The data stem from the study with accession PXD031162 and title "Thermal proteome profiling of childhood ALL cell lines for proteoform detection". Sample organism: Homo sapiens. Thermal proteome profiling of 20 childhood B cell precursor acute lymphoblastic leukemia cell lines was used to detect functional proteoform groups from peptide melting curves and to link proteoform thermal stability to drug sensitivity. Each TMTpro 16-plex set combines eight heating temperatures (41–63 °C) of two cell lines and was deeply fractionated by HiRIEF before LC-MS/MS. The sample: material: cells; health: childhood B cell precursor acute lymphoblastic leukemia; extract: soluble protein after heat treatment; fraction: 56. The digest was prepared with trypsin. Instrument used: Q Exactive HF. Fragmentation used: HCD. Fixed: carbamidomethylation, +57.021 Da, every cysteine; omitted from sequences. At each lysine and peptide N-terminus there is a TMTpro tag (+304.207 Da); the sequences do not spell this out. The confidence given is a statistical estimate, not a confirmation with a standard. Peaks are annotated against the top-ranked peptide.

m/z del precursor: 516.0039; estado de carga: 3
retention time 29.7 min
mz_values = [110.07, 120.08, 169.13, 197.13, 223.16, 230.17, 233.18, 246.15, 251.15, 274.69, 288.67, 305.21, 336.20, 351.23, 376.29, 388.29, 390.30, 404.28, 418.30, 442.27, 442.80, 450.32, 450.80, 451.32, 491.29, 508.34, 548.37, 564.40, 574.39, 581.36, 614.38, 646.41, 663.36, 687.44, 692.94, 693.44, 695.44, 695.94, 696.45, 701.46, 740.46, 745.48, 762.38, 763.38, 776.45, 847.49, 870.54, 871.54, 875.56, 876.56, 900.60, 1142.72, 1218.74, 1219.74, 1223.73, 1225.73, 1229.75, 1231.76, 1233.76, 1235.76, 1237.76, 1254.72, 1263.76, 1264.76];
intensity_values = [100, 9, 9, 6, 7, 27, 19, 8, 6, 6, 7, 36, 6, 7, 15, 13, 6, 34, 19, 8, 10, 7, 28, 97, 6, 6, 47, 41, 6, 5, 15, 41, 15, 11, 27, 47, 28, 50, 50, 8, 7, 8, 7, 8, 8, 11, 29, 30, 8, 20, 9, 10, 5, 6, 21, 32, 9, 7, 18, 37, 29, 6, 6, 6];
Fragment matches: y_1 (451.32), y_2 (548.37), y_2^2 (274.69), y_5 (900.60), y_5^2 (450.80), y_7 (1142.72), b_1 (404.28), b_3 (646.41), y_3-NH3 (687.44), a_1 (376.29), whole tag (305.21)
Interpretation: VLEPVRPK (prob. 90%)
Mods: only the fixed ones | Formula: C59[13C]14H126N14[15N]4O17 | Monoisotopic mass: 1544.9899 Da | Explained intensity: 27% | Bonds covered: 4 of 7 | From protein: 2-aminoethanethiol dioxygenase (ADO, Q96SZ5) | Position in protein: 225-232 | Observed mass: 1544.990 Da | Order not shown by the fragments: L2-E3, P4-R6